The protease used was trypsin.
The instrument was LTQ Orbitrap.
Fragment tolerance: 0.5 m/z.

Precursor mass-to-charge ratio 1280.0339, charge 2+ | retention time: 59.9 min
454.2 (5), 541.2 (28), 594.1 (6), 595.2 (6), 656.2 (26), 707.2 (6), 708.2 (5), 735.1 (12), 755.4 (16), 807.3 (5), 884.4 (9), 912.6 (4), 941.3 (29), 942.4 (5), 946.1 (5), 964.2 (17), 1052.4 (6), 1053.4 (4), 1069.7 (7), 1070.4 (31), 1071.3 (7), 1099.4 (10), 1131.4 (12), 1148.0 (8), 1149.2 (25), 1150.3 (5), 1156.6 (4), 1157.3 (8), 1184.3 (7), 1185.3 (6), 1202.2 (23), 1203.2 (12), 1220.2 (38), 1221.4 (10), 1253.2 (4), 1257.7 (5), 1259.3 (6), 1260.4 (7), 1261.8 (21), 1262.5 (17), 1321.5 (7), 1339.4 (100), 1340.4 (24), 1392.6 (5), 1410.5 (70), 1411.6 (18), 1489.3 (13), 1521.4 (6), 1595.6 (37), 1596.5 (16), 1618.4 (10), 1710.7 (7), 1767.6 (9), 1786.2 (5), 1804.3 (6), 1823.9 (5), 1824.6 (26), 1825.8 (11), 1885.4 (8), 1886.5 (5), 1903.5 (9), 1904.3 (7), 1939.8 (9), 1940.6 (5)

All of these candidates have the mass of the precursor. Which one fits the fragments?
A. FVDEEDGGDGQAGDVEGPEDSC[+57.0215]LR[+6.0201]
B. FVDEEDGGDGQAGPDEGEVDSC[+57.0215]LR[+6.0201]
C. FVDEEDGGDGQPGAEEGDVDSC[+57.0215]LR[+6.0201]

Which one? B, FVDEEDGGDGQAGPDEGEVDSC[+57.0215]LR[+6.0201].

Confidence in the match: 99%
Matched peaks:
mz,ion
1339.4,y12
1410.5,y13
1220.2,b12
1595.6,y15
1070.4,y9
941.3,y8
541.2,y4
656.2,y5
1824.6,y18
1149.2,b11
1340.4,y12 isotope
1202.2,b12-H2O
1411.6,y13 isotope
964.2,b9
755.4,y6
1596.5,y15 isotope
1489.3,b15
1203.2,b12-H2O isotope
735.1,b6
1131.4,b11-H2O
1825.8,y18 isotope
1099.4,y21++
1618.4,b16
1221.4,b12 isotope
1903.5,b19
1939.8,y19
1767.6,y17
884.4,y7 or y17++
1148.0,y22-H2O++
1710.7,y16
1904.3,b19 isotope
1321.5,y12-H2O
1071.3,y9 isotope
1260.4,b13-NH3
1052.4,y9-H2O
1259.3,b13-H2O
707.2,a6
1521.4,y14-NH3
1185.3,y10
1150.3,b11 isotope
1392.6,y13-H2O
946.1,b9-H2O
1940.6,y19 isotope
942.4,y8 isotope
454.2,y3